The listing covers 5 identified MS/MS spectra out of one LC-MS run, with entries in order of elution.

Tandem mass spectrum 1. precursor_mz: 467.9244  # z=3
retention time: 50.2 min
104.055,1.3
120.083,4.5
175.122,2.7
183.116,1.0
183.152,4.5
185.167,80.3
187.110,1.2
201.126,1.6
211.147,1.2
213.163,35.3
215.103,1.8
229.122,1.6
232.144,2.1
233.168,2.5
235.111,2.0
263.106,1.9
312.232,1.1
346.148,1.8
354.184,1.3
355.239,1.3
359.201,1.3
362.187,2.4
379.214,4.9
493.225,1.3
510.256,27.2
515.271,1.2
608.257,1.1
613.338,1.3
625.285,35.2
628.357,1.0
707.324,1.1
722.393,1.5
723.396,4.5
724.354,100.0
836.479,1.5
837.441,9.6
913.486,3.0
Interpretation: IDFISNVSHELK
Assignment confidence: 0.90
Other possibilities: none found
Mods: none
Monoisotopic mass: 1400.7300 Da
Intensity explained: 3%
Marked peaks:
104.055,1.3 [?]
120.083,4.5 [F immonium]
175.122,2.7 [?]
183.116,1.0 [?]
183.152,4.5 [?]
185.167,80.3 [?]
187.110,1.2 [?]
201.126,1.6 [a2]
211.147,1.2 [?]
213.163,35.3 [?]
215.103,1.8 [?]
229.122,1.6 [b2]
232.144,2.1 [?]
233.168,2.5 [?]
235.111,2.0 [?]
263.106,1.9 [?]
312.232,1.1 [?]
346.148,1.8 [?]
354.184,1.3 [?]
355.239,1.3 [?]
359.201,1.3 [?]
362.187,2.4 [?]
379.214,4.9 [?]
493.225,1.3 [?]
510.256,27.2 [?]
515.271,1.2 [?]
608.257,1.1 [?]
613.338,1.3 [y5]
625.285,35.2 [?]
628.357,1.0 [?]
707.324,1.1 [?]
722.393,1.5 [?]
723.396,4.5 [?]
724.354,100.0 [?]
836.479,1.5 [?]
837.441,9.6 [?]
913.486,3.0 [y8]

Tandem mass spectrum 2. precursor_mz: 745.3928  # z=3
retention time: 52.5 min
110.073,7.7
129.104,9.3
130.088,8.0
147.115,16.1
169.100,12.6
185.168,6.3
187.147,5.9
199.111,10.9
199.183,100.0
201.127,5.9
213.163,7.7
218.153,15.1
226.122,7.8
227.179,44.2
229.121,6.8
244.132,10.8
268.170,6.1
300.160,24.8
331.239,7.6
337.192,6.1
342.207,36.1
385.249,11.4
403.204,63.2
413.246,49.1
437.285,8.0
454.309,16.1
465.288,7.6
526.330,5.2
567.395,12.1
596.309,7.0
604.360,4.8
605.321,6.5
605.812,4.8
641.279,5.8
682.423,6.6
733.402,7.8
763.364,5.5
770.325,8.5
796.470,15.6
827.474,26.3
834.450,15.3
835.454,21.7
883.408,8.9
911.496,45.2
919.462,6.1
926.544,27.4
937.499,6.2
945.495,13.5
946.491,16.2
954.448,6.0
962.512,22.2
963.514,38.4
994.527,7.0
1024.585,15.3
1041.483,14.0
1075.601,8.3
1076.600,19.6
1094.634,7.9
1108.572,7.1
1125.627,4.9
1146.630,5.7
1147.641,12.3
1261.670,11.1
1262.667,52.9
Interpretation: RIIETVDVPAVSALEC[Carbamidomethyl]GNYK
Assignment confidence: 0.90
Other possibilities: none found
Mods: carbamidomethylation on C16
Monoisotopic mass: 2233.1413 Da
Intensity explained: 14%
From protein: S-ribosylhomocysteine lyase (luxS, A0A1D2LQ15)
Taxon: Brochothrix thermosphacta
Marked peaks:
110.073,7.7 [?]
129.104,9.3 [y1-H2O]
130.088,8.0 [y1-NH3]
147.115,16.1 [y1]
169.100,12.6 [?]
185.168,6.3 [?]
187.147,5.9 [?]
199.111,10.9 [?]
199.183,100.0 [?]
201.127,5.9 [?]
213.163,7.7 [?]
218.153,15.1 [?]
226.122,7.8 [?]
227.179,44.2 [?]
229.121,6.8 [?]
244.132,10.8 [?]
268.170,6.1 [?]
300.160,24.8 [?]
331.239,7.6 [?]
337.192,6.1 [?]
342.207,36.1 [?]
385.249,11.4 [?]
403.204,63.2 [?]
413.246,49.1 [?]
437.285,8.0 [?]
454.309,16.1 [?]
465.288,7.6 [?]
526.330,5.2 [?]
567.395,12.1 [?]
596.309,7.0 [?]
604.360,4.8 [?]
605.321,6.5 [?]
605.812,4.8 [?]
641.279,5.8 [y5]
682.423,6.6 [?]
733.402,7.8 [?]
763.364,5.5 [?]
770.325,8.5 [y6]
796.470,15.6 [?]
827.474,26.3 [b7]
834.450,15.3 [?]
835.454,21.7 [?]
883.408,8.9 [y7]
911.496,45.2 [?]
919.462,6.1 [?]
926.544,27.4 [b8]
937.499,6.2 [?]
945.495,13.5 [?]
946.491,16.2 [?]
954.448,6.0 [y8]
962.512,22.2 [?]
963.514,38.4 [?]
994.527,7.0 [?]
1024.585,15.3 [?]
1041.483,14.0 [y9]
1075.601,8.3 [?]
1076.600,19.6 [?]
1094.634,7.9 [b10]
1108.572,7.1 [?]
1125.627,4.9 [?]
1146.630,5.7 [?]
1147.641,12.3 [?]
1261.670,11.1 [?]
1262.667,52.9 [?]
Likely co-fragmented peptide: IIDAIQTEC[Carbamidomethyl]LLAK, charge 2, m/z 744.42; its peaks: y2 218.153, b2 227.179, y3 331.239, b3 342.207, b4 413.246, b5 526.330, y5 604.360, y6 733.402, y7 834.450, y8 962.512, y9 1075.601, y10 1146.630, y11 1261.670

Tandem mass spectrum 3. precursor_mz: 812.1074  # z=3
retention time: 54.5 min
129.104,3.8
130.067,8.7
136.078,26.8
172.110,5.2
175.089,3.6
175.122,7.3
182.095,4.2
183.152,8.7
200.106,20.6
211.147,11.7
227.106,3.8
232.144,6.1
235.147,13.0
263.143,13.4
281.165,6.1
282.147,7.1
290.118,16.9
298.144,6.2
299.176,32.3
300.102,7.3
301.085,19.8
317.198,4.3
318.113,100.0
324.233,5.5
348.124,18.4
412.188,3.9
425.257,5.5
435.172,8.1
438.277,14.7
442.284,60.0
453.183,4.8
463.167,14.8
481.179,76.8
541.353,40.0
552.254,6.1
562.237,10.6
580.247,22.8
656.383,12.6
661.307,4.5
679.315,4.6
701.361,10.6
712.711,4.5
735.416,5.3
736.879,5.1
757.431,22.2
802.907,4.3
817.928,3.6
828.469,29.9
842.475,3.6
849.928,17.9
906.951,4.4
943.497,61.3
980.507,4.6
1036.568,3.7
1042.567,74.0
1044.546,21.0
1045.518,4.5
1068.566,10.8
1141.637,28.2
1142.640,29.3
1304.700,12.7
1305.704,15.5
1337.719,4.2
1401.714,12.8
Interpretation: QAVPLLNPEAPFIGTGM[Oxidation]EHVAAR
Assignment confidence: 0.90
Other possibilities: none found
Mods: oxidation on M17
Monoisotopic mass: 2433.2475 Da
Intensity explained: 16%
From protein: DNA-directed RNA polymerase subunit beta (rpoB, A0A1D2JV75)
Taxon: Brochothrix thermosphacta
Marked peaks:
129.104,3.8 [?]
130.067,8.7 [?]
136.078,26.8 [?]
172.110,5.2 [a2]
175.089,3.6 [?]
175.122,7.3 [y1]
182.095,4.2 [b2-H2O]
183.152,8.7 [?]
200.106,20.6 [b2]
211.147,11.7 [?]
227.106,3.8 [?]
232.144,6.1 [?]
235.147,13.0 [?]
263.143,13.4 [?]
281.165,6.1 [b3-H2O]
282.147,7.1 [b3-NH3]
290.118,16.9 [?]
298.144,6.2 [?]
299.176,32.3 [b3]
300.102,7.3 [?]
301.085,19.8 [?]
317.198,4.3 [y3]
318.113,100.0 [?]
324.233,5.5 [?]
348.124,18.4 [?]
412.188,3.9 [?]
425.257,5.5 [?]
435.172,8.1 [?]
438.277,14.7 [?]
442.284,60.0 [?]
453.183,4.8 [?]
463.167,14.8 [?]
481.179,76.8 [?]
541.353,40.0 [?]
552.254,6.1 [?]
562.237,10.6 [?]
580.247,22.8 [?]
656.383,12.6 [?]
661.307,4.5 [?]
679.315,4.6 [?]
701.361,10.6 [y13²⁺]
712.711,4.5 [y20³⁺]
735.416,5.3 [?]
736.879,5.1 [y14²⁺]
757.431,22.2 [?]
802.907,4.3 [?]
817.928,3.6 [y16-CH4SO²⁺]
828.469,29.9 [?]
842.475,3.6 [?]
849.928,17.9 [y16²⁺]
906.951,4.4 [y17²⁺]
943.497,61.3 [?]
980.507,4.6 [y10-CH4SO]
1036.568,3.7 [y20-CH4SO²⁺]
1042.567,74.0 [?]
1044.546,21.0 [?]
1045.518,4.5 [?]
1068.566,10.8 [y20²⁺]
1141.637,28.2 [?]
1142.640,29.3 [?]
1304.700,12.7 [?]
1305.704,15.5 [?]
1337.719,4.2 [y13-CH4SO]
1401.714,12.8 [y13]

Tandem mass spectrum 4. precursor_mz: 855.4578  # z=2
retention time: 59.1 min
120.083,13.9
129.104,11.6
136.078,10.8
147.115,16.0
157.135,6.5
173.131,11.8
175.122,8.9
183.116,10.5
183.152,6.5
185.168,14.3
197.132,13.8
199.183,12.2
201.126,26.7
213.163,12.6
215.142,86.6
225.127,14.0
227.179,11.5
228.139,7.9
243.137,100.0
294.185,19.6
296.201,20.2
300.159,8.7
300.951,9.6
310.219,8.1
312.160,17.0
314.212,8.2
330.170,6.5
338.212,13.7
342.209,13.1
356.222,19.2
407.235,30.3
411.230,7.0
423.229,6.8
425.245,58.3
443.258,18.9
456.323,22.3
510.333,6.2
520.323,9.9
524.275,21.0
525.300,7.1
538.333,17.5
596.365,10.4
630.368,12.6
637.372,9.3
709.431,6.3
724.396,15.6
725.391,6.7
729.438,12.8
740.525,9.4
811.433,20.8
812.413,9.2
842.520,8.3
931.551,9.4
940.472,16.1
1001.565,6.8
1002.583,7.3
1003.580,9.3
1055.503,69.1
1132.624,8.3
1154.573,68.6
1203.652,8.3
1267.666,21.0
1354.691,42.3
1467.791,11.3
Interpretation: EIISLVDESSLTEFK
Assignment confidence: 0.99
Other possibilities: none found
Mods: none
Monoisotopic mass: 1708.8771 Da
Intensity explained: 70%
From protein: Biotin carboxyl carrier protein of acetyl-CoA carboxylase (accB, A0A1D2L755)
Taxon: Brochothrix thermosphacta
Marked peaks:
120.083,13.9 [F immonium]
129.104,11.6 [y1-H2O]
136.078,10.8 [?]
147.115,16.0 [y1]
157.135,6.5 [?]
173.131,11.8 [internal IS-CO]
175.122,8.9 [?]
183.116,10.5 [internal IS-H2O]
183.152,6.5 [?]
185.168,14.3 [internal LV-CO]
197.132,13.8 [?]
199.183,12.2 [internal II-CO]
201.126,26.7 [internal IS]
213.163,12.6 [internal LV]
215.142,86.6 [a2]
225.127,14.0 [b2-H2O]
227.179,11.5 [internal II]
228.139,7.9 [?]
243.137,100.0 [b2]
294.185,19.6 [y2]
296.201,20.2 [internal IIS-H2O]
300.159,8.7 [?]
300.951,9.6 [?]
310.219,8.1 [?]
312.160,17.0 [?]
314.212,8.2 [internal IIS]
330.170,6.5 [?]
338.212,13.7 [b3-H2O]
342.209,13.1 [?]
356.222,19.2 [b3]
407.235,30.3 [?]
411.230,7.0 [?]
423.229,6.8 [y3]
425.245,58.3 [b4-H2O]
443.258,18.9 [b4]
456.323,22.3 [?]
510.333,6.2 [?]
520.323,9.9 [?]
524.275,21.0 [y4]
525.300,7.1 [?]
538.333,17.5 [b5-H2O]
596.365,10.4 [?]
630.368,12.6 [?]
637.372,9.3 [?]
709.431,6.3 [?]
724.396,15.6 [y6]
725.391,6.7 [y13-H2O²⁺]
729.438,12.8 [?]
740.525,9.4 [?]
811.433,20.8 [y7]
812.413,9.2 [?]
842.520,8.3 [?]
931.551,9.4 [?]
940.472,16.1 [y8]
1001.565,6.8 [?]
1002.583,7.3 [?]
1003.580,9.3 [?]
1055.503,69.1 [y9]
1132.624,8.3 [?]
1154.573,68.6 [y10]
1203.652,8.3 [?]
1267.666,21.0 [y11]
1354.691,42.3 [y12]
1467.791,11.3 [?]

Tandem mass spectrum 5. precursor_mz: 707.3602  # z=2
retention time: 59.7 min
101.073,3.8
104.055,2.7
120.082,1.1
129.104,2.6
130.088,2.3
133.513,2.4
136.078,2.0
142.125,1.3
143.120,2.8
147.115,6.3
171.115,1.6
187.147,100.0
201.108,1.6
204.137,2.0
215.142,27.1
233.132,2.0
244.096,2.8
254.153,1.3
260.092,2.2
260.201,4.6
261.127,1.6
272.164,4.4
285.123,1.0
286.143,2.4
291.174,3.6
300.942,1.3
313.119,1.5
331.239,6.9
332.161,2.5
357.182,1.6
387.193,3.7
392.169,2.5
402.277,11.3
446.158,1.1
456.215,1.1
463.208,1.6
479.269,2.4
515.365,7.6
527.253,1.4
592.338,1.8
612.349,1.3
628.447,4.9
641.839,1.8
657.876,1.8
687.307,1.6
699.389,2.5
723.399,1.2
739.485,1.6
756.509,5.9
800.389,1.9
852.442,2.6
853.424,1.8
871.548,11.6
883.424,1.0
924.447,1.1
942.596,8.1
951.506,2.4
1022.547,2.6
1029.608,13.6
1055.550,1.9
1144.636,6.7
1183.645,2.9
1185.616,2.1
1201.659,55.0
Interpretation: MPYAVEMIFQGK
Assignment confidence: 0.90
Other possibilities: none found
Mods: none
Monoisotopic mass: 1412.6832 Da
Intensity explained: 12%
Marked peaks:
101.073,3.8 [Q immonium]
104.055,2.7 [M immonium]
120.082,1.1 [F immonium]
129.104,2.6 [y1-H2O]
130.088,2.3 [y1-NH3]
133.513,2.4 [?]
136.078,2.0 [Y immonium]
142.125,1.3 [?]
143.120,2.8 [?]
147.115,6.3 [y1]
171.115,1.6 [?]
187.147,100.0 [?]
201.108,1.6 [a2]
204.137,2.0 [y2]
215.142,27.1 [?]
233.132,2.0 [?]
244.096,2.8 [?]
254.153,1.3 [?]
260.092,2.2 [?]
260.201,4.6 [?]
261.127,1.6 [?]
272.164,4.4 [?]
285.123,1.0 [?]
286.143,2.4 [?]
291.174,3.6 [?]
300.942,1.3 [?]
313.119,1.5 [?]
331.239,6.9 [?]
332.161,2.5 [?]
357.182,1.6 [?]
387.193,3.7 [?]
392.169,2.5 [b3]
402.277,11.3 [?]
446.158,1.1 [?]
456.215,1.1 [?]
463.208,1.6 [b4]
479.269,2.4 [y4]
515.365,7.6 [?]
527.253,1.4 [?]
592.338,1.8 [?]
612.349,1.3 [?]
628.447,4.9 [?]
641.839,1.8 [y11²⁺]
657.876,1.8 [?]
687.307,1.6 [?]
699.389,2.5 [?]
723.399,1.2 [y6]
739.485,1.6 [?]
756.509,5.9 [?]
800.389,1.9 [?]
852.442,2.6 [y7]
853.424,1.8 [?]
871.548,11.6 [?]
883.424,1.0 [?]
924.447,1.1 [?]
942.596,8.1 [?]
951.506,2.4 [y8]
1022.547,2.6 [y9]
1029.608,13.6 [?]
1055.550,1.9 [?]
1144.636,6.7 [?]
1183.645,2.9 [?]
1185.616,2.1 [y10]
1201.659,55.0 [?]

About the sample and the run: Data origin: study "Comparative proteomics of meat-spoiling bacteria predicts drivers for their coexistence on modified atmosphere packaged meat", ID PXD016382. Conditions of this sample: material: bacterial cells; medium: meat simulation medium; time: exponential growth phase. Proteolysis was carried out with trypsin. Fragment spectra were generated by HCD and measured on Q Exactive HF-X.